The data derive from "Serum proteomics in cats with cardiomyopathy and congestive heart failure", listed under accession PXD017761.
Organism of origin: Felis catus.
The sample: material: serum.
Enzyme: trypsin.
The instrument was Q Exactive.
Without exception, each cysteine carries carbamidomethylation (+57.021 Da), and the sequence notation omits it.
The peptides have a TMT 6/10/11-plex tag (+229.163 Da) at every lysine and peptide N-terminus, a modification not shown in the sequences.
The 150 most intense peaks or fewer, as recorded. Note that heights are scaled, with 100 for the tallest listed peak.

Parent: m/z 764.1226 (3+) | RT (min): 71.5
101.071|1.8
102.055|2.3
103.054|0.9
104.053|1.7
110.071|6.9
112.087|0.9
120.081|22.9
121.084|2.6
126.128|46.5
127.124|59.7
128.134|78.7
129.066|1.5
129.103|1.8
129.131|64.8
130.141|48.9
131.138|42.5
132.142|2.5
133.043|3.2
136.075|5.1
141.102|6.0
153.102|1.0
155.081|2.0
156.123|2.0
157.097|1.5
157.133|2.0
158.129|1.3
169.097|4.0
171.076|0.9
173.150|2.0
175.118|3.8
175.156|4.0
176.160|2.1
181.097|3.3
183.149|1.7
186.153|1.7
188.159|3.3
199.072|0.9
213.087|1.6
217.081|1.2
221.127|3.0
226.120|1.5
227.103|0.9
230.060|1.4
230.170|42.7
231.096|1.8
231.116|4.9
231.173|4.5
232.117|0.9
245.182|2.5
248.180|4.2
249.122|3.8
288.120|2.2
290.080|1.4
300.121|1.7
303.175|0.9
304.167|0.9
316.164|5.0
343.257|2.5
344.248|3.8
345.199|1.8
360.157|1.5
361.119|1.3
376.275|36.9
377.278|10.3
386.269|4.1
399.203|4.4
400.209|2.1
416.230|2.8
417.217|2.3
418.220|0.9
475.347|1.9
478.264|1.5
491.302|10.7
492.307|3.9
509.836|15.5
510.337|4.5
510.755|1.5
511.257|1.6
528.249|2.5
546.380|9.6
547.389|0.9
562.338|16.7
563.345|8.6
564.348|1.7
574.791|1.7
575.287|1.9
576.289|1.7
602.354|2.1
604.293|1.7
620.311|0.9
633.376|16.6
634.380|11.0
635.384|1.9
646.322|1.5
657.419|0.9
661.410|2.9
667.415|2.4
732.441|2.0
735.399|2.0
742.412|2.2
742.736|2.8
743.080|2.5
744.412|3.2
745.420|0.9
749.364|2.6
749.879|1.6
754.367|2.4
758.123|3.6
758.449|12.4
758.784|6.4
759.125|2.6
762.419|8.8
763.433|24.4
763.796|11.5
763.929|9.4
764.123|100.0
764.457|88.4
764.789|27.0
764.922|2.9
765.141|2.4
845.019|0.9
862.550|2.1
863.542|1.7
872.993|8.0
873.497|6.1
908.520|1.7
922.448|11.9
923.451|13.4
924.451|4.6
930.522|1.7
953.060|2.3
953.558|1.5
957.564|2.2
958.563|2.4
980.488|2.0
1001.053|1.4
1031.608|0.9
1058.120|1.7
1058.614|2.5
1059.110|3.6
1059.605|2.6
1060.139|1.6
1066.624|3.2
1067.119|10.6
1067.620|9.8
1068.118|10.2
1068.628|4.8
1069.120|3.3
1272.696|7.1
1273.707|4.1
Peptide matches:
#1 RSELLESLDKDAVK (very high, 99%)
Modifications: only the fixed ones | Calculated monoisotopic mass: 2289.3512 Da | Bond coverage: 8 of 13 | Neutral mass: 2289.346 Da
Annotation: [(102.055, "imm. E"), (112.087, "imm. R-NH3"), (126.128, "reporter ion"), (127.124, "reporter ion"), (128.134, "reporter ion"), (129.131, "reporter ion"), (130.141, "reporter ion"), (131.138, "reporter ion"), (132.142, "reporter ion M+1"), (230.170, "tag ion"), (231.173, "tag ion M+1"), (376.275, "y1"), (377.278, "y1 M+1"), (386.269, "b1"), (475.347, "y2"), (509.836, "y5^2"), (510.337, "y5^2 M+1"), (546.380, "y3"), (547.389, "y3 M+1"), (602.354, "b3"), (661.410, "y4"), (667.415, "y8^2"), (758.123, "precursor-H2O^3"), (758.449, "precursor-NH3^3"), (758.784, "precursor-NH3^3 M+1"), (759.125, "precursor-NH3^3 M+2"), (764.123, "precursor^3"), (764.457, "precursor^3 M+1"), (764.789, "precursor^3 M+2"), (845.019, "y11^2"), (872.993, "b11^2"), (873.497, "b11^2 M+1"), (908.520, "b12^2"), (953.060, "y13^2"), (953.558, "y13^2 M+1"), (957.564, "b6"), (958.563, "b6 M+1"), (1272.696, "b9"), (1273.707, "b9 M+1")]